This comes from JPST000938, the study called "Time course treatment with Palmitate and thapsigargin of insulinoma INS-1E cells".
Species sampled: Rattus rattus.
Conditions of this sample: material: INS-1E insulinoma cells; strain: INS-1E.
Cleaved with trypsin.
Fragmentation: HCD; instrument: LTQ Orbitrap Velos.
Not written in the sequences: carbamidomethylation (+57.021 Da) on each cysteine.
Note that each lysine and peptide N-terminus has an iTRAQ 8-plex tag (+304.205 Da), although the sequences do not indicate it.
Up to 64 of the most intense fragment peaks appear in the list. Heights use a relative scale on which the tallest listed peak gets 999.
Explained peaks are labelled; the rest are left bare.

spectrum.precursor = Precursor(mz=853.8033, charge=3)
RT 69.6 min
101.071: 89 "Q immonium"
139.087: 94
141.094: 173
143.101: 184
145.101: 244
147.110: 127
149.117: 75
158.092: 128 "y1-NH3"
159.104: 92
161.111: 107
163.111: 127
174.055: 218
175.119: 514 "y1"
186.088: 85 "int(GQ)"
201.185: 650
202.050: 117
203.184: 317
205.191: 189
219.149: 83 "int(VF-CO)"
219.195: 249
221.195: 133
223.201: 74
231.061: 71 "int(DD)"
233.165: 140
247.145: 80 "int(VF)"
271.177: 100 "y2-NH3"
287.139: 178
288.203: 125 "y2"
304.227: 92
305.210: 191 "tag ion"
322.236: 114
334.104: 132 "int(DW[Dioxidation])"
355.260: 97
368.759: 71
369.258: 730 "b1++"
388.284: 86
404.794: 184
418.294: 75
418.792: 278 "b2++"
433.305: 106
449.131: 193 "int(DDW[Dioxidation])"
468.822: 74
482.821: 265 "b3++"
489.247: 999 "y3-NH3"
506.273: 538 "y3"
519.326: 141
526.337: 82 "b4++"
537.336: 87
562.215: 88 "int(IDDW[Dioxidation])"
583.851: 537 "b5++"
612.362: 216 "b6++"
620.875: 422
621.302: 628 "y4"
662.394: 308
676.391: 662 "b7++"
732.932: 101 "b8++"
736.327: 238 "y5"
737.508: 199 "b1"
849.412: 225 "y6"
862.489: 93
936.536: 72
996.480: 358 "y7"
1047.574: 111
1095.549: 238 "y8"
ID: KVQSDGQIVFIDDW[Dioxidation]IR
ID confidence: 0.90
Calculated monoisotopic mass: 2558.3954 Da | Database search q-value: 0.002 | Protein: ATP-dependent RNA helicase A (Dhx9, A0A8I6ABZ7) | Measured neutral mass: 2558.388 Da